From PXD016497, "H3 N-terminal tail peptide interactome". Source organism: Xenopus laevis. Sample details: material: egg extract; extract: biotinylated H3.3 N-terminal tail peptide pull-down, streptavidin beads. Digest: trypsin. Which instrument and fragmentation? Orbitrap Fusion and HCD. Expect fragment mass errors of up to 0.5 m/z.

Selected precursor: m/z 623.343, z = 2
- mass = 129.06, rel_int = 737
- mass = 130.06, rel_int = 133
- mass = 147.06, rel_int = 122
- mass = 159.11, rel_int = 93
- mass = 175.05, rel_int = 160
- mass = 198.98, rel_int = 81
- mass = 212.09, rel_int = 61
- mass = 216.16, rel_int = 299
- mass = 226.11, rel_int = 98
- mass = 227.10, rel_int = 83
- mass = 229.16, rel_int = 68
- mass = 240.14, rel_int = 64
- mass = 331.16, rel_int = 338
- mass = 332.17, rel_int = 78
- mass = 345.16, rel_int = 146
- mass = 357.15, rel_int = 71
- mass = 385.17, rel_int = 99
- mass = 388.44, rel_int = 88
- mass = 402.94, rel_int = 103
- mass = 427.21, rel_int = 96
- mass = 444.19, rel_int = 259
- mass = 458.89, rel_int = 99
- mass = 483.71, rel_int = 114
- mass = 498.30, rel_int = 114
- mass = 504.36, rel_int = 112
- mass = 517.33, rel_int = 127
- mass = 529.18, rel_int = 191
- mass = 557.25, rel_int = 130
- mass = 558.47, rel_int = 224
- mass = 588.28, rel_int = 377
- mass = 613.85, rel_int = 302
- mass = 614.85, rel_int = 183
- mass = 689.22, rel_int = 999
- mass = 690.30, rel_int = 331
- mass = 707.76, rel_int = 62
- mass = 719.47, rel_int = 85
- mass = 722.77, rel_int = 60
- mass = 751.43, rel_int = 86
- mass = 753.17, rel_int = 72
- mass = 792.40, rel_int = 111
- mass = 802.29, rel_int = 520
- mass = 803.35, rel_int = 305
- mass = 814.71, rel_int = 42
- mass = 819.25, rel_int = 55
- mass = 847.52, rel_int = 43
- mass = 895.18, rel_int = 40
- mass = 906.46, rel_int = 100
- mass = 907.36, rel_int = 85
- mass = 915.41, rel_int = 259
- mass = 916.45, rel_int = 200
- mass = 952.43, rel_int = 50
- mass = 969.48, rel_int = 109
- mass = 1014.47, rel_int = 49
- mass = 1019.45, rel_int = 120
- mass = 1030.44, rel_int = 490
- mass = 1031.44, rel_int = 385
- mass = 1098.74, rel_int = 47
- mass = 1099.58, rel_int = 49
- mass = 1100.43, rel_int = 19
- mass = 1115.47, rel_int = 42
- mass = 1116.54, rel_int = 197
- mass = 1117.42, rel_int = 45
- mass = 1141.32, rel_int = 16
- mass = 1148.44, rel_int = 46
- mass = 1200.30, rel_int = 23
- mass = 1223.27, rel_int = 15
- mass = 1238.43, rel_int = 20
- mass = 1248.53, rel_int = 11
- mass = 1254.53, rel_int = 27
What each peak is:
175.05	y1
345.16	y3
517.33	y5
588.28	y6
689.22	y7
802.29	y8
915.41	y9
1030.44	y10
216.16	b2
331.16	b3
444.19	b4
557.25	b5
198.98	b2-NH3
427.21	b4-NH3
529.18	a5
613.85	p-H2O++
690.30	y7 iso1
803.35	y8 iso1
1031.44	y10 iso1
Candidate: SKDLITAGDAVR
Match confidence: good, 95%
Calculated monoisotopic mass: 1244.6725 Da
Precursor neutral mass: 1244.671 Da